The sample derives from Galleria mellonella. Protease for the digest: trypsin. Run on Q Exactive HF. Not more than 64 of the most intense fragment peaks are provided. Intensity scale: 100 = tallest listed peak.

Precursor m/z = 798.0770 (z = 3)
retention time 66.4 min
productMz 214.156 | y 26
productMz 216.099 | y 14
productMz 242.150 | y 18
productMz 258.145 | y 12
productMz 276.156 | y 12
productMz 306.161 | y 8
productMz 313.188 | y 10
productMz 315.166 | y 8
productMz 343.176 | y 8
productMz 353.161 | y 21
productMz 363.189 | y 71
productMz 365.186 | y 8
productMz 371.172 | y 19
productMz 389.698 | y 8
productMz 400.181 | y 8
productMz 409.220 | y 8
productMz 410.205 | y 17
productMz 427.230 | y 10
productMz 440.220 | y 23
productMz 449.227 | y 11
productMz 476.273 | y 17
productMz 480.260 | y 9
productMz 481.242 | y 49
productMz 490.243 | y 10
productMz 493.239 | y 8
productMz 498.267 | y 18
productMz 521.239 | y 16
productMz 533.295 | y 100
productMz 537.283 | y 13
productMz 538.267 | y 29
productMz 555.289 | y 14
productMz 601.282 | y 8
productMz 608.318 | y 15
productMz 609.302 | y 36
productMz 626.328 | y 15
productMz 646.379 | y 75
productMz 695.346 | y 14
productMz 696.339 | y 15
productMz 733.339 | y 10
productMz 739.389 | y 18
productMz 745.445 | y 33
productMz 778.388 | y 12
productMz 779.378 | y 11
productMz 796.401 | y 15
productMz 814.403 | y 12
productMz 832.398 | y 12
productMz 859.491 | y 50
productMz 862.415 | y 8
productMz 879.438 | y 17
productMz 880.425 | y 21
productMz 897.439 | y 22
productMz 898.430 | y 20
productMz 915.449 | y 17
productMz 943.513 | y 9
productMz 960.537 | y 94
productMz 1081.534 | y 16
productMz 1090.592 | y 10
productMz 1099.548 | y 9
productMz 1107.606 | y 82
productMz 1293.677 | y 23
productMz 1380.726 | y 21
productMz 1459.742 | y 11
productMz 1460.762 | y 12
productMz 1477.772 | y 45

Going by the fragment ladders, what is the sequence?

The precursor at m/z 798.0770 with charge 3+ has a neutral mass of 2391.209 Da.

From a start of water plus a proton (19.018), the y ions read from the C-terminal end:
y2 276.156: +257.138 = perhaps E + K, or R + T (order unknown)
y3 363.189: +87.033 = S
y4 476.273: +113.084 = L/I
y5 533.295: +57.022 = G
y6 646.379: +113.084 = L/I
y7 745.445: +99.066 = V
y8 859.491: +114.046 = N
y9 960.537: +101.046 = T
y10 1107.606: +147.069 = F
y11 1293.677: +186.071 = W
y12 1380.726: +87.049 = S
y13 1477.772: +97.046 = P
From the end of the y ladder to the whole peptide (MH+): 914.44 = a stretch that the mass alone does not identify

Here is the b series, read from the N-terminus and starting from a proton (1.007):
b2 242.150: +241.143 = perhaps L/I + Q (order unknown)
b3 313.188: +71.038 = A
b4 427.230: +114.042 = N
b5 498.267: +71.037 = A
b6 555.289: +57.022 = G
b7 626.328: +71.039 = A
b9 814.403: +188.075 = perhaps G + M, or S + T (order unknown)
b10 915.449: +101.046 = T
b12 1099.548: +184.099 = perhaps P + S (order unknown)

Reading, N- to C-terminus: <gap 241.143>ANAGA<gap 188.075>TPSWFTNVLGLS<gap 257.138> (unresolved stretches are given as masses). Mass does not tell L from I, so L stands for either.

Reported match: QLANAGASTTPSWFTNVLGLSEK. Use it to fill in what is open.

QL weighs 241.143, for the gap of 241.143.
ST weighs 188.080, for the gap of 188.075.
EK weighs 257.138, for the gap of 257.138.
Its calculated mass is 2391.207 Da, and the precursor gives 2391.209.

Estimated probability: 0.99
Annotation:
214.156 a2+
216.099 internal TN
242.150 b2+
258.145 y2-H2O+
276.156 y2+
313.188 b3+
315.166 internal TNV
353.161 internal PSW-H2O
363.189 y3+
371.172 internal PSW
409.220 b4-H2O+
410.205 b4-NH3+
427.230 b4+
476.273 y4+
480.260 b5-H2O+
481.242 b5-NH3+
498.267 b5+
533.295 y5+
537.283 b6-H2O+
538.267 b6-NH3+
555.289 b6+
608.318 b7-H2O+
609.302 b7-NH3+
626.328 b7+
646.379 y6+
695.346 b8-H2O+
696.339 b8-NH3+
739.389 y13++
745.445 y7+
796.401 b9-H2O+
814.403 b9+
859.491 y8+
897.439 b10-H2O+
898.430 b10-NH3+
915.449 b10+
943.513 y9-NH3+
960.537 y9+
1081.534 b12-H2O+
1090.592 y10-NH3+
1099.548 b12+
1107.606 y10+
1293.677 y11+
1380.726 y12+
1477.772 y13+